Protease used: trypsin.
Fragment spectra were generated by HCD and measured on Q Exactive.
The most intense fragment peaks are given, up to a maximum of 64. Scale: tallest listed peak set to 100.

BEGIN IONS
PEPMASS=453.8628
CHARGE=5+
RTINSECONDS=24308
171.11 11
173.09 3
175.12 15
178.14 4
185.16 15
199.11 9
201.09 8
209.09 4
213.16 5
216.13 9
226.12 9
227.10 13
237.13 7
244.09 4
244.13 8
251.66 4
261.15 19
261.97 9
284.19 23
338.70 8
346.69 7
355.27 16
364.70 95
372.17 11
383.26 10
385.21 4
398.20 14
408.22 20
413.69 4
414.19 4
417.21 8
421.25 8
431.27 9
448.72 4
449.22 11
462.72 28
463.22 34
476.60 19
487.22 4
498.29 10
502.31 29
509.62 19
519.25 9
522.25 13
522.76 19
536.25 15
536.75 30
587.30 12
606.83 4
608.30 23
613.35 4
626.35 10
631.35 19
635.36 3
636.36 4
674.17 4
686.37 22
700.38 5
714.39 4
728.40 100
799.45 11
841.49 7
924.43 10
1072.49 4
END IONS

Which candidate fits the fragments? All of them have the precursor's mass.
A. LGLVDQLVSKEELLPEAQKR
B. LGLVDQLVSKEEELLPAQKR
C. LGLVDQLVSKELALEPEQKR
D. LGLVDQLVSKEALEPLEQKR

A fits best. How many b and y ions does each candidate match? 18 for A, 13 for B, 11 for C and 11 for D.

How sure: very strong, 99%
Peak identities:
171.11 b2
173.09 internal EA-CO
175.12 y1
185.16 internal LV-CO
199.11 internal PE-CO
201.09 internal EA
209.09 internal PE-H2O
213.16 internal LV
216.13 internal SK
227.10 internal PE
244.09 internal DQ
251.66 y4++
284.19 b3
355.27 a4
364.70 y6++
372.17 internal EEL
383.26 b4
385.21 internal GLVD
421.25 y7++
431.27 y3
476.60 y12+++
498.29 b5
502.31 y4
509.62 y13+++
606.83 y10++
626.35 b6
631.35 y5
714.39 y12++
728.40 y6
841.49 y7
Probably co-isolated: VHRLEC[Carbamidomethyl]EFMAEFNK [z=4] - b2 237.13, y2 261.15, y3 408.22, y5 608.30, b5 635.36, b7 924.43